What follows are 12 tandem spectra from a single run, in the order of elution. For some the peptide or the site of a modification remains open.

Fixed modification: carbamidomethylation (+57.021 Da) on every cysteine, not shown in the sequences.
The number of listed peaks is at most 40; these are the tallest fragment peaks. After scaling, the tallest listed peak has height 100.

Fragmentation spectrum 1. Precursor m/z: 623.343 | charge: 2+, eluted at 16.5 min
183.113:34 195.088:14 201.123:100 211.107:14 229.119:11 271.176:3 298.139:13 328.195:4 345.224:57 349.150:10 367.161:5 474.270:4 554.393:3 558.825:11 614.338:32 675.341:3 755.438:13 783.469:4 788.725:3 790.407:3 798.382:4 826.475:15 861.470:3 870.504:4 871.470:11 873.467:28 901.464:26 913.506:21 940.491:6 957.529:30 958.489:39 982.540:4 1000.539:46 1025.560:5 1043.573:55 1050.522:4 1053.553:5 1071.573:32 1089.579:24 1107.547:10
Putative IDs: unknown

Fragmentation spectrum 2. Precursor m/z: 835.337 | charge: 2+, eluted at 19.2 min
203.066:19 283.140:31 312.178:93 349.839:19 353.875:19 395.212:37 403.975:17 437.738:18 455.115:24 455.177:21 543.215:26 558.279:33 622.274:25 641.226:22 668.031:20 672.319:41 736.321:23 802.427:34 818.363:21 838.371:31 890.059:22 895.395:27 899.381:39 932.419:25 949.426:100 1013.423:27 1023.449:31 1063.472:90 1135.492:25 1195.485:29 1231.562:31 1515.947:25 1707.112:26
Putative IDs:
1. SANSDGDGAGSSMGVRDS (confidence 0.60)
2. other (confidence 0.40)
Peak labels:
203.066 19 y2-18
283.140 31 n/a
312.178 93 n/a
349.839 19 n/a
353.875 19 n/a
395.212 37 n/a
403.975 17 n/a
437.738 18 n/a
455.115 24 n/a
455.177 21 n/a
543.215 26 n/a
558.279 33 n/a
622.274 25 n/a
641.226 22 n/a
668.031 20 n/a
672.319 41 n/a
736.321 23 n/a
802.427 34 n/a
818.363 21 n/a
838.371 31 y8
890.059 22 n/a
895.395 27 y9
899.381 39 n/a
932.419 25 n/a
949.426 100 n/a
1013.423 27 n/a
1023.449 31 y11
1063.472 90 n/a
1135.492 25 n/a
1195.485 29 y13
1231.562 31 n/a
1515.947 25 n/a
1707.112 26 n/a
Probably co-isolated: SDNGPANNYNYM[Oxidation]HR (2+), giving y2 312.178, y4 622.274, y5 736.321, y6 899.381, y7 1013.423

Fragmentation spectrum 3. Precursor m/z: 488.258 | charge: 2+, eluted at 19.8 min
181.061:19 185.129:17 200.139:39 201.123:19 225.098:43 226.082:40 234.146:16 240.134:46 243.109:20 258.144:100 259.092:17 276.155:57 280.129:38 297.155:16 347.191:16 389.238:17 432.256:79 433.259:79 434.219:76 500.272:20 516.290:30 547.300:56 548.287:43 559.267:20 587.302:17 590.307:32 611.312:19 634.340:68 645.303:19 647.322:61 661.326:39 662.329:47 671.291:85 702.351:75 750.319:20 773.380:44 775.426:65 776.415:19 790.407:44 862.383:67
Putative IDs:
1. QNVSISAEK (confidence 0.98)
Peak labels:
181.061 19 n/a
185.129 17 n/a
200.139 39 n/a
201.123 19 n/a
225.098 43 b2-18
226.082 40 b2-17
234.146 16 n/a
240.134 46 n/a
243.109 20 b2
258.144 100 y2-18
259.092 17 n/a
276.155 57 y2
280.129 38 n/a
297.155 16 n/a
347.191 16 y3
389.238 17 n/a
432.256 79 n/a
433.259 79 n/a
434.219 76 y4
500.272 20 n/a
516.290 30 n/a
547.300 56 y5
548.287 43 n/a
559.267 20 n/a
587.302 17 n/a
590.307 32 n/a
611.312 19 b6-18
634.340 68 y6
645.303 19 n/a
647.322 61 n/a
661.326 39 n/a
662.329 47 n/a
671.291 85 n/a
702.351 75 n/a
750.319 20 n/a
773.380 44 n/a
775.426 65 n/a
776.415 19 n/a
790.407 44 n/a
862.383 67 n/a

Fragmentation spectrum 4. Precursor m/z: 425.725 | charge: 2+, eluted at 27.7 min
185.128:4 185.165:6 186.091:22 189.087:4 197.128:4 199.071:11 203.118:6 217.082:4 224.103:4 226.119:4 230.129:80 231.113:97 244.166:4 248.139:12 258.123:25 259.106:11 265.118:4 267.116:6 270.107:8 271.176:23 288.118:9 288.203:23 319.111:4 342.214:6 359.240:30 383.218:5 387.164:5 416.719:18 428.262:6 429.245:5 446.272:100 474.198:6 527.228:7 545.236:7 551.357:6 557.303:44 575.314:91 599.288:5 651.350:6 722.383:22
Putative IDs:
1. QFESALR (confidence 0.99)
Peak labels:
185.128 4 internal AL
185.165 6 n/a
186.091 22 n/a
189.087 4 internal ES-28
197.128 4 n/a
199.071 11 internal ES-18
203.118 6 n/a
217.082 4 internal ES
224.103 4 n/a
226.119 4 n/a
230.129 80 n/a
231.113 97 n/a
244.166 4 n/a
248.139 12 a2
258.123 25 b2-18
259.106 11 b2-17
265.118 4 n/a
267.116 6 n/a
270.107 8 internal ESA-18
271.176 23 y2-17
288.118 9 internal ESA
288.203 23 y2
319.111 4 n/a
342.214 6 y3-17
359.240 30 y3
383.218 5 n/a
387.164 5 b3-18
416.719 18 precursor-18(2+)
428.262 6 y4-18
429.245 5 y4-17
446.272 100 y4
474.198 6 b4-18
527.228 7 n/a
545.236 7 b5-18
551.357 6 n/a
557.303 44 y5-18
575.314 91 y5
599.288 5 n/a
651.350 6 n/a
722.383 22 y6

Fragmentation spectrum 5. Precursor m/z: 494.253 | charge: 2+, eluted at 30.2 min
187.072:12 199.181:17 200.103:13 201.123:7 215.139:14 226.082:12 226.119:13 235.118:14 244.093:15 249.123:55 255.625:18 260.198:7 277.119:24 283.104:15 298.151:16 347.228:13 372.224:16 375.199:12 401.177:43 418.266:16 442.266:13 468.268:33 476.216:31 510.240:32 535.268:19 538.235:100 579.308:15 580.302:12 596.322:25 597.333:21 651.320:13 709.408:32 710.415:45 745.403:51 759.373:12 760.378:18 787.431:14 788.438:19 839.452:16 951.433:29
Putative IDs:
1. NQPLSCLR (confidence 0.55)
2. other (confidence 0.45)
Peak labels:
187.072 12 n/a
199.181 17 n/a
200.103 13 n/a
201.123 7 n/a
215.139 14 n/a
226.082 12 b2-17
226.119 13 n/a
235.118 14 n/a
244.093 15 n/a
249.123 55 n/a
255.625 18 n/a
260.198 7 n/a
277.119 24 n/a
283.104 15 n/a
298.151 16 n/a
347.228 13 n/a
372.224 16 n/a
375.199 12 n/a
401.177 43 n/a
418.266 16 n/a
442.266 13 n/a
468.268 33 n/a
476.216 31 n/a
510.240 32 n/a
535.268 19 y4
538.235 100 n/a
579.308 15 n/a
580.302 12 n/a
596.322 25 n/a
597.333 21 n/a
651.320 13 n/a
709.408 32 n/a
710.415 45 n/a
745.403 51 y6
759.373 12 n/a
760.378 18 n/a
787.431 14 n/a
788.438 19 n/a
839.452 16 n/a
951.433 29 n/a

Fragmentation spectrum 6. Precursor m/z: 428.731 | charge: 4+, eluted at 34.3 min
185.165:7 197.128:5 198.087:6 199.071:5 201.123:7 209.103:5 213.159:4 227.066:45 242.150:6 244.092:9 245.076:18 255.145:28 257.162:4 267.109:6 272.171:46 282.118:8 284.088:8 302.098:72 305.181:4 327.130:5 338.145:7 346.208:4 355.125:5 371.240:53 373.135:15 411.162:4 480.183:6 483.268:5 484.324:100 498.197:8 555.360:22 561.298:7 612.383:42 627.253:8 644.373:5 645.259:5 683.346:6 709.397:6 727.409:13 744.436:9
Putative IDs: no peptide assigned
Several fragments fit a peptide of similar m/z: SGHESFLQAAAEHAQK (4+), giving b3 282.118, y3 346.208, b4 411.162, y4 483.268, b5 498.197, b6 645.259, y6 683.346

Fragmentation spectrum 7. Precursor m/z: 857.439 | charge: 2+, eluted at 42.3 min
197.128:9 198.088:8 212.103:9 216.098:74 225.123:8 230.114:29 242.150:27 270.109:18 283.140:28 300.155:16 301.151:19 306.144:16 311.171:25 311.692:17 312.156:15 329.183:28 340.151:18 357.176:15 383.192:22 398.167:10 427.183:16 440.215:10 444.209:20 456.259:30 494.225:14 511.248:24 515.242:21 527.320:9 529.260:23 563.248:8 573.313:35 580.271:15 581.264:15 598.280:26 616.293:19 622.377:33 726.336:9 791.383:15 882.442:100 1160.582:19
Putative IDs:
1. AAYLNDALPPDAAQQR (confidence 0.45)
2. other (confidence 0.55)
Peak labels:
197.128 9 n/a
198.088 8 n/a
212.103 9 n/a
216.098 74 n/a
225.123 8 n/a
230.114 29 n/a
242.150 27 n/a
270.109 18 n/a
283.140 28 n/a
300.155 16 n/a
301.151 19 n/a
306.144 16 b3
311.171 25 n/a
311.692 17 n/a
312.156 15 n/a
329.183 28 n/a
340.151 18 n/a
357.176 15 n/a
383.192 22 n/a
398.167 10 n/a
427.183 16 n/a
440.215 10 n/a
444.209 20 n/a
456.259 30 n/a
494.225 14 n/a
511.248 24 n/a
515.242 21 n/a
527.320 9 n/a
529.260 23 n/a
563.248 8 n/a
573.313 35 y5
580.271 15 n/a
581.264 15 n/a
598.280 26 n/a
616.293 19 n/a
622.377 33 n/a
726.336 9 n/a
791.383 15 n/a
882.442 100 y8
1160.582 19 n/a

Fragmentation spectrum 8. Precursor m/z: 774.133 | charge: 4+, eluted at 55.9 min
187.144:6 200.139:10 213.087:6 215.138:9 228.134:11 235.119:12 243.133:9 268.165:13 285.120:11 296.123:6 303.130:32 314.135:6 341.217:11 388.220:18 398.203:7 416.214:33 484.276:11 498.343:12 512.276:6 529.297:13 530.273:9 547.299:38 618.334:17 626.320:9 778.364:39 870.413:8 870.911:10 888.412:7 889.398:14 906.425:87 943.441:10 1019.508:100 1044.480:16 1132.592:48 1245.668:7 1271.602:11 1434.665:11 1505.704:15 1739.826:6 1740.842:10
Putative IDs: unknown
Several fragments fit a peptide of similar m/z: STNLLIQCAPFQR (2+), giving b3 303.130, b4 416.214, b5 529.297, y4 547.299, y5 618.334, y6 778.364, y7 906.425, y8 1019.508, y9 1132.592

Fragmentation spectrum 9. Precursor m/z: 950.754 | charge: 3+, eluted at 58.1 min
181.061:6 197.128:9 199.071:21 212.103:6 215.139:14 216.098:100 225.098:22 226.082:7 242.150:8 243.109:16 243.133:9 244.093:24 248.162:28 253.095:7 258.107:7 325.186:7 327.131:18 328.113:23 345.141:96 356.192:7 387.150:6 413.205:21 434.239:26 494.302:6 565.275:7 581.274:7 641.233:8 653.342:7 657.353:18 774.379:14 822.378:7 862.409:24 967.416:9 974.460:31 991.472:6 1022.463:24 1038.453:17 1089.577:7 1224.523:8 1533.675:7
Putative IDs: no reliable match

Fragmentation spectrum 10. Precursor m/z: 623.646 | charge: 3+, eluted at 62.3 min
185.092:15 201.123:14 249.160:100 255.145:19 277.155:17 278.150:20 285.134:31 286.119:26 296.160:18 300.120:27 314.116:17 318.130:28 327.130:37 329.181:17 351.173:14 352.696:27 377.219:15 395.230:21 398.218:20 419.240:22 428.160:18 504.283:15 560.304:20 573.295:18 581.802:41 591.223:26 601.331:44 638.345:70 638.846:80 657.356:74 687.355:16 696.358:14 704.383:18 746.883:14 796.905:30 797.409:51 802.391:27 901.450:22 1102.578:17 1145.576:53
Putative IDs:
1. LEDPLVPGMQPVSEAMR (confidence 0.35)
2. other (confidence 0.65)
Peak labels: none made

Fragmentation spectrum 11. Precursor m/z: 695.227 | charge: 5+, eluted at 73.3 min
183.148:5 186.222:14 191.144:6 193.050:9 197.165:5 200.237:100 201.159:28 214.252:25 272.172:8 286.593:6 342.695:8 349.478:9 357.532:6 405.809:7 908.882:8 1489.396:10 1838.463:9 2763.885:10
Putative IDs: unidentified

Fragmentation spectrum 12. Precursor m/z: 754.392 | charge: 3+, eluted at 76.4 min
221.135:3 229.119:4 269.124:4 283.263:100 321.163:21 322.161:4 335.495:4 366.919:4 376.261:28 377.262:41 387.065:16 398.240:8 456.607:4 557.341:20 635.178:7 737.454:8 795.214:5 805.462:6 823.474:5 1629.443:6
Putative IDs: unidentified

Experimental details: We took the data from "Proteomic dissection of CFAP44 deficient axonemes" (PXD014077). The sample was obtained from Leishmania mexicana MHOM/GT/2001/U1103. Conditions of this sample: strain: MHOM/GT/2001/U1103 Cas9 T7; material: flagellar skeletons (axonemes) of promastigotes; genotype: parental (Cas9 T7); extract: detergent- and salt-insoluble flagellar skeleton fraction. Digested with trypsin. Mass spectrometer Q Exactive, fragmentation HCD.